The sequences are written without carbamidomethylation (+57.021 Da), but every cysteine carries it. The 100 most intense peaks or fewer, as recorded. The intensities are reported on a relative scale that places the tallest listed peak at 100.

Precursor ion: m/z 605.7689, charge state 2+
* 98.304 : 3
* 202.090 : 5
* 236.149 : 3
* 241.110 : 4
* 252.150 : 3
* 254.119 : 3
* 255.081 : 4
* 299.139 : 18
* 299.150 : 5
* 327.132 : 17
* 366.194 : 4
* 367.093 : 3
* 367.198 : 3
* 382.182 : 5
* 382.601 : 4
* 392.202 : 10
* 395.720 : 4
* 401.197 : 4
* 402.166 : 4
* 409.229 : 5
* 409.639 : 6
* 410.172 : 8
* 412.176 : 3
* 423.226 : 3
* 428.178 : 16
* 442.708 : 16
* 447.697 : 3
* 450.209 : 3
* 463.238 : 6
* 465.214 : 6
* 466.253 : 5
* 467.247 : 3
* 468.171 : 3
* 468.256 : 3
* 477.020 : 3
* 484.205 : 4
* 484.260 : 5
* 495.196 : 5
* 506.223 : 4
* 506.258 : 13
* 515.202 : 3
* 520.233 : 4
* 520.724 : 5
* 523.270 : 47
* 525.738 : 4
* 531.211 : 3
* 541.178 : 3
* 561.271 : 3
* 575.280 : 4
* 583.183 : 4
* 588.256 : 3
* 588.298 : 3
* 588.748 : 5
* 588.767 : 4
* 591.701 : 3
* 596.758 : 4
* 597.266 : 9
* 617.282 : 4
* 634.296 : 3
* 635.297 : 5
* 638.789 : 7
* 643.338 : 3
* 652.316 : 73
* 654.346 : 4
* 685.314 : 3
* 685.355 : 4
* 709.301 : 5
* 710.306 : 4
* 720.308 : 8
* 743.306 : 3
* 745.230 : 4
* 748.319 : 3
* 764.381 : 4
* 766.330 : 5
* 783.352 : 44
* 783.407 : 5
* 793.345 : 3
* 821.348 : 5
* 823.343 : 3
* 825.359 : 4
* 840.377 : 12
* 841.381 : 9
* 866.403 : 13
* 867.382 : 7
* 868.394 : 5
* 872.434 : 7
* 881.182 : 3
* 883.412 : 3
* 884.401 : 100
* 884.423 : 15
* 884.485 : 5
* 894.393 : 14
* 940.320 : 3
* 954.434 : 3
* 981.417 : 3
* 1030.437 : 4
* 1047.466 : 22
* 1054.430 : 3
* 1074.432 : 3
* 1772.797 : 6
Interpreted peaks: 299.139 a2, 327.132 b2, 392.202 y3-NH3, 409.229 y3, 410.172 b3-H2O, 428.178 b3, 442.708 y8 2+, 466.253 y4, 523.270 y5, 596.758 p-H2O 2+, 634.296 y6-H2O, 635.297 y6-NH3, 652.316 y6, 766.330 y7-NH3, 783.352 y7, 866.403 y8-H2O, 867.382 y8-NH3, 884.401 y8, 1030.437 y9-NH3, 1047.466 y9
Sequences that fit: {"YYTMEGGPHR": 0.99}
Mods: none
Chemical formula: C53H75N15O16S
Matched intensity: 54%
Precursor neutral mass: 1209.523 Da

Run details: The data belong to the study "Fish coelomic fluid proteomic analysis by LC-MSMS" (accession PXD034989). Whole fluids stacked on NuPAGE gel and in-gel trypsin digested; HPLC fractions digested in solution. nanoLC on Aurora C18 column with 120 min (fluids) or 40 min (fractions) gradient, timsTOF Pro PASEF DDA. Protein digestion was performed with trypsin. The instrument used was timsTOF Pro.